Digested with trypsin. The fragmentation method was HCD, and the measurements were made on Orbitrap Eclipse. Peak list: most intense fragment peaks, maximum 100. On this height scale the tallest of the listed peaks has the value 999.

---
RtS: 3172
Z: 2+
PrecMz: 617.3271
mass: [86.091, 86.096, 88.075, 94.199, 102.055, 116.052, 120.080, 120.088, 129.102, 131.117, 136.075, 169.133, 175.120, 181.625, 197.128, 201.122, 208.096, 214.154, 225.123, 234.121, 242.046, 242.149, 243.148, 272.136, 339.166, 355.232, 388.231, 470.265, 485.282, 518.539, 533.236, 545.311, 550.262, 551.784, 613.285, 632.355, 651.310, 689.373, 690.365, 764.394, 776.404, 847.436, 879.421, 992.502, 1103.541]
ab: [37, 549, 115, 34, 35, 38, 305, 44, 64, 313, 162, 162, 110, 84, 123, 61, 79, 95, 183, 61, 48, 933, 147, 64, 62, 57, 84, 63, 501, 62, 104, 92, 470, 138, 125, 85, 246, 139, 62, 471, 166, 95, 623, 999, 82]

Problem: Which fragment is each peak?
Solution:
  550.262 y4
  651.310 y5
  764.394 y6
  879.421 y7
  992.502 y8
  242.149 b2
  355.232 b3
  470.265 b4
  272.136 y2-H2O
  533.236 y4-NH3
  1103.541 y9-NH3
  551.784 y9-H2O 2+
  225.123 b2-NH3
  214.154 a2
  86.096 imm(L/I)
  136.075 imm(Y)

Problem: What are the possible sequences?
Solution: LQIDLTPYRD
Confidence: very strong, 99%
Other contenders: none in contention

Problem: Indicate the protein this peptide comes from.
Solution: 2-dehydro-3-deoxyphosphooctonate aldolase 1 (KDSA1, Q9AV97), residues 281 to 290.